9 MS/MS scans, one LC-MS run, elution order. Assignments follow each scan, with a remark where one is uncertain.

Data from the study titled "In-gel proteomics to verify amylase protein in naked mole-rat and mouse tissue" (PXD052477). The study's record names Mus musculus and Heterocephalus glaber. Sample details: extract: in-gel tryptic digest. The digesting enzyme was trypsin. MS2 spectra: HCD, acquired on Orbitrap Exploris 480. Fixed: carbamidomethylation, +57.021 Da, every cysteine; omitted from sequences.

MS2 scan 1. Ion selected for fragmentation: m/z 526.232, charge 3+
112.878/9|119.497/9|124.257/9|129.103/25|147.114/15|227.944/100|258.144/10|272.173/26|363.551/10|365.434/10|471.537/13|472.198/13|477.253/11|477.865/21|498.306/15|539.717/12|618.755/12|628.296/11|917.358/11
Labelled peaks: -
Ranking: no confident match

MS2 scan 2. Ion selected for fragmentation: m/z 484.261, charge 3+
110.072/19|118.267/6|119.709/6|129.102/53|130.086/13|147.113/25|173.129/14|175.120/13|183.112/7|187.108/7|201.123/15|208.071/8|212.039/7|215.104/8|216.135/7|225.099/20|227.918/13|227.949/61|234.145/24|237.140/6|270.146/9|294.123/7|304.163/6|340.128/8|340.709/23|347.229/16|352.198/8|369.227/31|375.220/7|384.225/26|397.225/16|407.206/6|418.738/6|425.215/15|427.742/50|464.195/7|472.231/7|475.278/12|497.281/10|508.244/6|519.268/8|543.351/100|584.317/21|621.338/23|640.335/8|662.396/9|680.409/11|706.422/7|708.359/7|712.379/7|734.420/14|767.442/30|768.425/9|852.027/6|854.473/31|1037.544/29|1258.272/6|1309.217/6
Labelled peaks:
175.12 y1+ +R
369.23 y3+ +PP
497.28 y4+ +Q
584.32 y5+ +S
712.38 y6+ +Q
1037.54 y9+ +PEV
215.10 b2+ +VD
640.34 b6+
352.20 y3-NH3+
397.23 y7-H2O++
187.11 a2+
Ranking:
* VDAKPEVQSQPPR 0.99
Another precursor seems to contribute: LSSHPVLSK, 2+, precursor 484.28. Ions: y1+ 147.11, b2+ 201.12, y2+ 234.15, y3+ 347.23, b4+ 425.22, y5+ 543.35, b6+ 621.34, y6+ 680.41, b7+ 734.42, y7+ 767.44, y8+ 854.47

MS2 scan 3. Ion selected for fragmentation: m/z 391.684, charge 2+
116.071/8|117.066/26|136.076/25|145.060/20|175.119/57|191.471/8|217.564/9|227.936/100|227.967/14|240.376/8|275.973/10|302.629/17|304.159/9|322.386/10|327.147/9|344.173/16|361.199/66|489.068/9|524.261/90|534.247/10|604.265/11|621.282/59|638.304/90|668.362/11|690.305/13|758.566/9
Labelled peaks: -
Ranking: unknown

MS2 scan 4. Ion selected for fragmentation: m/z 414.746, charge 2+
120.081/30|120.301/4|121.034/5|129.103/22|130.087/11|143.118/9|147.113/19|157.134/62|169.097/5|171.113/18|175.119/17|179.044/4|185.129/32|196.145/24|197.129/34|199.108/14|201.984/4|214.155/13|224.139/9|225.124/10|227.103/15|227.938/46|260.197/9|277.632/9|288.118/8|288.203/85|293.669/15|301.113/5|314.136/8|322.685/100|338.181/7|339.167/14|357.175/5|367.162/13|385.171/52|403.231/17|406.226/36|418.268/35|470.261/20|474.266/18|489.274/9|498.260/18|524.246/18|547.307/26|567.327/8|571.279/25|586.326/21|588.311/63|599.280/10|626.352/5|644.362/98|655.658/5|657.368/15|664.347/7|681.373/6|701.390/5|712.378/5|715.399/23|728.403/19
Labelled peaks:
147.11 y1+ +K
260.20 y2+ +I
418.27 y4+ +SA
547.31 y5+ +E
644.36 y6+ +P
322.69 y6++
715.40 y7+ +A
185.13 b2+ +IA
498.26 b5+ +PES
129.10 y1-H2O+
130.09 y1-NH3+
626.35 y6-H2O+
157.13 a2+
470.26 a5+
288.12 int ESA
314.14 int PES
385.17 int APES
Ranking:
* IAPESAIK 0.95

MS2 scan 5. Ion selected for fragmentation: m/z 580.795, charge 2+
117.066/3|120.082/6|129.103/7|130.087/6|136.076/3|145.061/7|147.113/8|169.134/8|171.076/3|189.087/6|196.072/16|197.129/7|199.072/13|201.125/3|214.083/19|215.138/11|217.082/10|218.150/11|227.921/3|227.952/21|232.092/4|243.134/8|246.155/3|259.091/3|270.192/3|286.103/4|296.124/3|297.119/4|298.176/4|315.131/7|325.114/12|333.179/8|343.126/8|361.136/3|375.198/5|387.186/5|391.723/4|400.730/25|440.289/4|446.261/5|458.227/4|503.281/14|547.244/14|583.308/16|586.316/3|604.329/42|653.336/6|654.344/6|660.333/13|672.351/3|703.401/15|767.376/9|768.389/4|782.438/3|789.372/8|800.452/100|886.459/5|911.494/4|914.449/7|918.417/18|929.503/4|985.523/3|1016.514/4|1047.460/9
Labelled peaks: -
Ranking: no peptide assigned
A peptide near this m/z would explain some peaks: IEEELGDEAR, 2+, precursor 580.78. Ions: b2+ 243.13, y2+ 246.16, y3+ 375.20, y5+ 547.24, y6+ 660.33, y7+ 789.37, y8+ 918.42, y9+ 1047.46

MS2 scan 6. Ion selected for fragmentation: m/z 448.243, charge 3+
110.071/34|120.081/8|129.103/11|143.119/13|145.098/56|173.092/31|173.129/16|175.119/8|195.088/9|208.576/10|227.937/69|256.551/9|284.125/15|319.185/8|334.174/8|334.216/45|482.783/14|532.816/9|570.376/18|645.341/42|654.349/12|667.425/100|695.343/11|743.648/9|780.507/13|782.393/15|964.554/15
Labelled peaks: -
Ranking: unidentified

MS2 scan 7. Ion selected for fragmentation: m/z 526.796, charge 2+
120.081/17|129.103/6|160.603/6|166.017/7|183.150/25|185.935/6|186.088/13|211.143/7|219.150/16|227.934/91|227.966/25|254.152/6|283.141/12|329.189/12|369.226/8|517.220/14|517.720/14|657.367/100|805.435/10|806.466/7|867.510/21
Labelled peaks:
657.37 y6+
329.19 y6++
867.51 y8+ +PL
186.09 b2+ +AN
283.14 b3+ +P
Ranking:
* ANPLPGSLQR 0.65

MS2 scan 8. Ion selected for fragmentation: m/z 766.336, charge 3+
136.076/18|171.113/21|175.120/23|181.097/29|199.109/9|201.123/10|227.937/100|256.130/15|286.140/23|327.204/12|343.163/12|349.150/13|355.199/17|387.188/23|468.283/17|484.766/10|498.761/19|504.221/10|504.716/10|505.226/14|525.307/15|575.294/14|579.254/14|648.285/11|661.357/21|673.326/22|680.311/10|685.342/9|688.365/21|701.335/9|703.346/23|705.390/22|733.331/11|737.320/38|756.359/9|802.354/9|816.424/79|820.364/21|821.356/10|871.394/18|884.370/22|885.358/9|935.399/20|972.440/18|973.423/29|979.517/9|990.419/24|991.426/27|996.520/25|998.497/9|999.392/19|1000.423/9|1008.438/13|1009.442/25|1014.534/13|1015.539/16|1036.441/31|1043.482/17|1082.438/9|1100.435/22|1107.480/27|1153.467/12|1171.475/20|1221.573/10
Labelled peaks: -
Ranking: unknown
A peptide near this m/z would explain some peaks: IPSAVGYQPTLATDM[Oxidation]GTM[Oxidation]QER, 3+, precursor 766.70. Ions: y1+ 175.12, b5+ 468.28, b6+ 525.31, y4+ 579.25, b7+ 688.37, y6+ 737.32, b8+ 816.42, y8+ 999.39, y9+ 1100.44, y10+ 1171.48

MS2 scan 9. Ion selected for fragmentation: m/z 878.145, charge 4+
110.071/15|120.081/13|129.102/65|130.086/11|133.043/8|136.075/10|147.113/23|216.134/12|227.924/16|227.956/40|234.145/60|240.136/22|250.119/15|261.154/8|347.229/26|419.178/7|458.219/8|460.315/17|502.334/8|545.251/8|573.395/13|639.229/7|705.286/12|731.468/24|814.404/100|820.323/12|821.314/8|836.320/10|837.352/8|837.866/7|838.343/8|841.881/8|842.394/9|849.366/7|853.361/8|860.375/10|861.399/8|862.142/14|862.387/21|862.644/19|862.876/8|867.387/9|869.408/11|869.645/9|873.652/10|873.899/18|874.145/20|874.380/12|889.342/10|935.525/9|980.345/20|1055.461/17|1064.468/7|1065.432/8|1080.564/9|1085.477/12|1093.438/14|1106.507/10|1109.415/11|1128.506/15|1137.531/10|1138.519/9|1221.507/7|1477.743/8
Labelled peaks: -
Ranking: no confident match